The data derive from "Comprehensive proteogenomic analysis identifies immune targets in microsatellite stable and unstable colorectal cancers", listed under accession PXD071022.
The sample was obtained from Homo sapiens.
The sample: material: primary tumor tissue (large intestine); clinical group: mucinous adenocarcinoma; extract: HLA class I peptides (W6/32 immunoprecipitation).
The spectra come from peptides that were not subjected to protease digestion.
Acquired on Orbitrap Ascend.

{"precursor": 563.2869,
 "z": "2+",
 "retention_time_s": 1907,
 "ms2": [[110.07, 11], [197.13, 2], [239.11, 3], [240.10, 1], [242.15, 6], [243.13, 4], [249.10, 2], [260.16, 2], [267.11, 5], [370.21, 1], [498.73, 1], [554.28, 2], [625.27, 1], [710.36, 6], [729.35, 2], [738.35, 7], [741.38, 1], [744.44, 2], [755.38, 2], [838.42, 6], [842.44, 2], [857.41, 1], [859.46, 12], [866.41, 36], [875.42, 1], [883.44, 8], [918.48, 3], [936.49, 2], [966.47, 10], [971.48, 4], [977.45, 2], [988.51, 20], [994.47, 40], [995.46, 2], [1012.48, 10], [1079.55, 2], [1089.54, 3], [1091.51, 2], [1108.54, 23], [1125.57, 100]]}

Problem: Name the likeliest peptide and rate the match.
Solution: HEDRSIQQI
Match confidence: 99%
Runners-up: none found

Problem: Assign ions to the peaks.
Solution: [(1125.57, "p"), (994.47, "b8"), (866.41, "b7"), (988.51, "y8"), (859.46, "y7"), (110.07, "immonium H"), (966.47, "a8"), (738.35, "b6"), (838.42, "a7"), (710.36, "a6"), (242.15, "y2-H2O"), (267.11, "b2"), (243.13, "y2-NH3"), (971.48, "y8-NH3"), (239.11, "a2"), (977.45, "b8-NH3"), (249.10, "b2-H2O"), (744.44, "y6"), (554.28, "p-H2O++"), (842.44, "y7-NH3"), (260.16, "y2"), (370.21, "y3-H2O"), (625.27, "b5")]

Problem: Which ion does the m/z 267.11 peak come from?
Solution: m/z 267.11 is b2: the first 2 residues (HE), charge 1+.

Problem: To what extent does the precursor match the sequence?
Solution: Calculated m/z: 563.2860; error: +1.6 ppm.